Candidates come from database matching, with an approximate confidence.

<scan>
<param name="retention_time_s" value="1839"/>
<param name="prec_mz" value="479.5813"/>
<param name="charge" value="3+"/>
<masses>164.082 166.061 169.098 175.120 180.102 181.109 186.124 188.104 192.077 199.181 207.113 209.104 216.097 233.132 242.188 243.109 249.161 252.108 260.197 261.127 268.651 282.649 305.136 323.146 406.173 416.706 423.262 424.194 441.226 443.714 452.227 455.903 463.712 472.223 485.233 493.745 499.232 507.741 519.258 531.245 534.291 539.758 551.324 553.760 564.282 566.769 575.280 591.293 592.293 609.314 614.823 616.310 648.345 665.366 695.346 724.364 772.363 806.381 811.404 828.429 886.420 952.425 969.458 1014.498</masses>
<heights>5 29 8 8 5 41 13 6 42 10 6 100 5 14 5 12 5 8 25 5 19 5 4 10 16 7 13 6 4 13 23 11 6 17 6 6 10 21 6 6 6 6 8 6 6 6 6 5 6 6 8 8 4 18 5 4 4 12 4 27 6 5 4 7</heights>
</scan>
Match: AHNTK[+57.0215]YNQYLK
Posterior probability: 90%
PTMs: carbamidomethylation on K5
Formula: C64H97N19O19
Error: +0.9 ppm
Matched intensity: 56%
Bond coverage: 9 of 10
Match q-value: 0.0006
Precursor neutral mass: 1435.722 Da
Order not fixed by the main ion series: L10-K11
Fragment ions: 181.109 [a2] | 188.104 [int NT-CO] | 209.104 [b2] | 216.097 [int NT] | 242.188 [y2-H2O] | 243.109 [int NQ] | 260.197 [y2] | 305.136 [b3-H2O] | 323.146 [b3] | 406.173 [int YNQ] | 423.262 [y3] | 424.194 [b4] | 443.714 [b7++] | 455.903 [y10+++] | 499.232 [b8-NH3++] | 507.741 [b8++] | 519.258 [int NQYL] | 534.291 [y4-NH3] | 551.324 [y4] | 564.282 [int NTK[+57.0215]Y] | 591.293 [b5-H2O] | 592.293 [b5-NH3] | 609.314 [b5] | 614.823 [y9++] | 648.345 [y5-NH3] | 665.366 [y5] | 772.363 [b6] | 811.404 [y6-NH3] | 828.429 [y6] | 886.420 [b7]

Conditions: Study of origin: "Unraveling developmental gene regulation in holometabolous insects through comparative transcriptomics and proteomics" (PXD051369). Sample organism: Bombyx mori. The digest was prepared with trypsin. Fragmentation was carried out by HCD, with Orbitrap Exploris 480 as the instrument.